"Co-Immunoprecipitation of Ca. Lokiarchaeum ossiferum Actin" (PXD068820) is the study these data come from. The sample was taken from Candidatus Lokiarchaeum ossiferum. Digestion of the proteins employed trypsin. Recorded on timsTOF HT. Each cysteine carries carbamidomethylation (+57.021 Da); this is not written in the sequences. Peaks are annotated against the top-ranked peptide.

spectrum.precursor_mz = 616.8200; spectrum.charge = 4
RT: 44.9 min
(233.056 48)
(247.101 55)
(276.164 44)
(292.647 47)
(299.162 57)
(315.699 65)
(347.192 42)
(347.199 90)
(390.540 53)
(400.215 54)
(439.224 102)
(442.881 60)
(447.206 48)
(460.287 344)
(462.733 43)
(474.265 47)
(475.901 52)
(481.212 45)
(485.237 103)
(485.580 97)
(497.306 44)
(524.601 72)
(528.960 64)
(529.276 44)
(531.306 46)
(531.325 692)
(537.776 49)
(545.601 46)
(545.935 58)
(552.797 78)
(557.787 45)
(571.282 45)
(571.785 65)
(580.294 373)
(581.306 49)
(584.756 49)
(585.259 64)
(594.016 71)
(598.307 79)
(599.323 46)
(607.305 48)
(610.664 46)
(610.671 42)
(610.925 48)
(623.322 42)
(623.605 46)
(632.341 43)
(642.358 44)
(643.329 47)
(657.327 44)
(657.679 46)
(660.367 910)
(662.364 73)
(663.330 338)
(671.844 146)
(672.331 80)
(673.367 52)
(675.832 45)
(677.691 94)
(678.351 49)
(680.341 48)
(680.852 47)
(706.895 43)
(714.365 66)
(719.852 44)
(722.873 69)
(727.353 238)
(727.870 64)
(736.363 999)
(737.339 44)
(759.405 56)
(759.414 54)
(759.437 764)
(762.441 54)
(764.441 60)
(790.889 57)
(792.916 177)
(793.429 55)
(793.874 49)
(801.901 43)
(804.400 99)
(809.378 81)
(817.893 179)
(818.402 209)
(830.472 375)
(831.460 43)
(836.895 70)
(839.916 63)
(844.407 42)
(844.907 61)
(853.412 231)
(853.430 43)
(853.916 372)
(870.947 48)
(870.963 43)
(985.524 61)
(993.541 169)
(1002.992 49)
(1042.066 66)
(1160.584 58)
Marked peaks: 276.164 (y2), 347.199 (y3), 460.287 (y4), 531.325 (y5), 545.601 (b14^3), 545.935 (b14^3 13C), 571.282 (b10-H2O^2), 571.785 (b10-NH3^2), 580.294 (b10^2), 642.358 (y6-H2O), 660.367 (y6), 663.330 (b12-H2O^2), 672.331 (b12^2), 727.353 (b13-H2O^2), 736.363 (b13^2), 759.437 (y7), 809.378 (b14-NH3^2), 817.893 (b14^2), 818.402 (b14^2 13C), 830.472 (y8), 844.407 (b15-H2O^2), 844.907 (b15-NH3^2), 853.412 (b15^2), 853.916 (b15^2 13C), 993.541 (y9), 1002.992 (b18^2)
What it could be:
  EFRKPSDLGEPSQYAVEALATR - probable
Modifications: none | Formula: C108H170N30O36 | Theoretical neutral mass: 2463.2394 Da | Precursor error: +4.7 ppm | Explained intensity: 61% | Bonds covered: 10 of 21 | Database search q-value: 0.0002 | Species: Candidatus Lokiarchaeum